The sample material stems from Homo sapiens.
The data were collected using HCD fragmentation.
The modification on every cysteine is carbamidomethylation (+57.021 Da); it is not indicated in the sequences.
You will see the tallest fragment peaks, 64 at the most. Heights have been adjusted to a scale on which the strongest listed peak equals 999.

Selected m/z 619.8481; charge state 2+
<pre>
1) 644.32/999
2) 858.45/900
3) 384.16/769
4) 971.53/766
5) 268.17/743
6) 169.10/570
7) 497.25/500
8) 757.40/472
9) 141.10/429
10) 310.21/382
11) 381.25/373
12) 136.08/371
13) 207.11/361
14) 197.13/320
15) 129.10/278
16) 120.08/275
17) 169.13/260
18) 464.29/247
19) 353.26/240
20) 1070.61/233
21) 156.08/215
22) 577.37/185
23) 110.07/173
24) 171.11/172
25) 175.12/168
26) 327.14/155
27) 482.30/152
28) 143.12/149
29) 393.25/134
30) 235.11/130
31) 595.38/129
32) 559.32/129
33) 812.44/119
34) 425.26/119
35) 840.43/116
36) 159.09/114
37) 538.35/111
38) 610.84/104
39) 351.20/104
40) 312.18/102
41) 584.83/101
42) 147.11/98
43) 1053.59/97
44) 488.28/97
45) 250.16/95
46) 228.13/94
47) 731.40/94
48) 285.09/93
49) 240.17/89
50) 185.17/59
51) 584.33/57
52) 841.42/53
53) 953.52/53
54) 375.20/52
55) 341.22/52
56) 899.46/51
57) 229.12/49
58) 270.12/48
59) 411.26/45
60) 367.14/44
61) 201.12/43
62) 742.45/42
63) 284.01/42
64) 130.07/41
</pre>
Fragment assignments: 110.07 is imm. H, 120.08 is imm. F, 141.10 is a2, 143.12 is internal-IG-CO, 156.08 is y1, 169.10 is b2, 169.13 is internal-PV-CO, 171.11 is internal-IG, 197.13 is internal-PV, 228.13 is internal-IGG, 240.17 is a3, 250.16 is b3-H2O, 268.17 is b3, 270.12 is y2, 310.21 is internal-PVL, 327.14 is y3, 353.26 is a4, 367.14 is y4-NH3, 381.25 is b4, 384.16 is y4, 464.29 is b5-H2O, 482.30 is b5, 497.25 is y5, 577.37 is b6-H2O, 584.33 is y11²⁺, 595.38 is b6, 610.84 is precursor-H2O²⁺, 644.32 is y6, 742.45 is b7, 757.40 is y7, 840.43 is y8-H2O, 841.42 is y8-NH3, 858.45 is y8, 953.52 is y9-H2O, 971.53 is y9, 1070.61 is y10
Candidate peptides:
1) APVLTLFIGGNH: 99%
Mods: none
Precursor error: -0.2 ppm
Matched intensity: 77%
Organism: Homo sapiens
Neutral mass: 1237.682 Da